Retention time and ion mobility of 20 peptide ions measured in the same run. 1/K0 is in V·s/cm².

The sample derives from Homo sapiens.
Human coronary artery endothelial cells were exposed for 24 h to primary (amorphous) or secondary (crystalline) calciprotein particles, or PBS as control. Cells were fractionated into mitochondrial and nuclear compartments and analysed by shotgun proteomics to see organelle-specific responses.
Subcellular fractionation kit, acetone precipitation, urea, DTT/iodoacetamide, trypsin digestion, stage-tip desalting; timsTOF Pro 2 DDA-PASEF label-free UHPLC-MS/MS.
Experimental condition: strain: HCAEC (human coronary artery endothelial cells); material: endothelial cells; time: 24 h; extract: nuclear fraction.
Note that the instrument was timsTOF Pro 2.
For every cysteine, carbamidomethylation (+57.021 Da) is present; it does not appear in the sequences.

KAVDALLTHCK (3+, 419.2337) RT 10.6 min; 1/K0 = 0.761
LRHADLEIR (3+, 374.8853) RT 10.0 min; 1/K0 = 0.763
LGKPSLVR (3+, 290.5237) RT 9.9 min; 1/K0 = 0.682
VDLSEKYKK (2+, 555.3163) RT 7.8 min; 1/K0 = 0.892
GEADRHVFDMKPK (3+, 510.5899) RT 10.1 min; 1/K0 = 0.782
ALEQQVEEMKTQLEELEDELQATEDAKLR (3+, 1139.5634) RT 51.3 min; 1/K0 = 1.272
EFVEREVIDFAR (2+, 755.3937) RT 31.4 min; 1/K0 = 1.040
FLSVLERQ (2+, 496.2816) RT 26.2 min; 1/K0 = 0.811
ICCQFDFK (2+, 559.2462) RT 22.1 min; 1/K0 = 0.868
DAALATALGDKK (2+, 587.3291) RT 15.1 min; 1/K0 = 0.932
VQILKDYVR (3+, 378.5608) RT 18.9 min; 1/K0 = 0.712
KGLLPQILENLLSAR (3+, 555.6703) RT 51.7 min; 1/K0 = 0.843
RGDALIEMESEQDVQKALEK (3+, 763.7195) RT 30.7 min; 1/K0 = 1.029
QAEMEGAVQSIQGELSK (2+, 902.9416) RT 32.6 min; 1/K0 = 1.097
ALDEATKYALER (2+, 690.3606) RT 18.8 min; 1/K0 = 1.017
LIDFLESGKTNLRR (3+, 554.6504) RT 25.5 min; 1/K0 = 0.856
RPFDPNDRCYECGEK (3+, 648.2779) RT 10.4 min; 1/K0 = 0.857
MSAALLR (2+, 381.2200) RT 17.7 min; 1/K0 = 0.749
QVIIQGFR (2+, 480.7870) RT 23.1 min; 1/K0 = 0.839
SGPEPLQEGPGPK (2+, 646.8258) RT 13.6 min; 1/K0 = 0.917